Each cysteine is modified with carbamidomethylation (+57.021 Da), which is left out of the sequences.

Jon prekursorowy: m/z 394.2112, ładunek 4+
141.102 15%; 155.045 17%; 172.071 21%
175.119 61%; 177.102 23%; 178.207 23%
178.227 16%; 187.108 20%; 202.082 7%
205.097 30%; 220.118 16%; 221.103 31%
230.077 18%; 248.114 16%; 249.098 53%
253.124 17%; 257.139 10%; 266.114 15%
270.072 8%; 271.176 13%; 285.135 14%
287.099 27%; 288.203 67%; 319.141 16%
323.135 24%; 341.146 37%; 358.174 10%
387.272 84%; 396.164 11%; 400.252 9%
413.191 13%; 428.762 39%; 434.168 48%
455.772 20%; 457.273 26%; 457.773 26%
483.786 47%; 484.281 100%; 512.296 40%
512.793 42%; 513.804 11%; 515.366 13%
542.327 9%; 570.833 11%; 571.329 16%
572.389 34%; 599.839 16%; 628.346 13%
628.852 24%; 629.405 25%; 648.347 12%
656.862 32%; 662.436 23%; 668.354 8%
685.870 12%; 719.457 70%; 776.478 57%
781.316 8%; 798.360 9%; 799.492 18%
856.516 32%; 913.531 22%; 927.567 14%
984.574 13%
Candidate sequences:
- FGNDVQHFK(+114.04)VLR (confidence 99%)
Mods: a diglycine remnant of ubiquitin on K9
Chemical formula: C71H108N22O19
Monoisotopic mass: 1572.8161 Da
Explained intensity: 38%
Bond coverage: 9 of 11
Fragment matches:
175.12 → y1
177.10 → a2
205.10 → b2
271.18 → y2-NH3
287.10 → int GND
288.20 → y2
319.14 → b3
387.27 → y3
413.19 → int QHF
434.17 → b4
457.27 → y6^2
457.77 → y6^2+i
512.79 → y7-NH3^2
570.83 → y8^2
628.35 → y9^2
629.41 → y4
776.48 → y5
781.32 → b7-NH3
798.36 → b7
913.53 → y6

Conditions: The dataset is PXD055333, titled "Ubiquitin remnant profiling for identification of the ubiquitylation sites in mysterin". The analysed material came from Homo sapiens. Conditions of this sample: strain: HEK293T; material: cells; genotype: mysterin RZ finger mutant (H4509A) overexpression; extract: K-ε-GG ubiquitin remnant peptide enrichment. Proteins were digested with trypsin. Instrument: Orbitrap Fusion Lumos (fragmentation by HCD).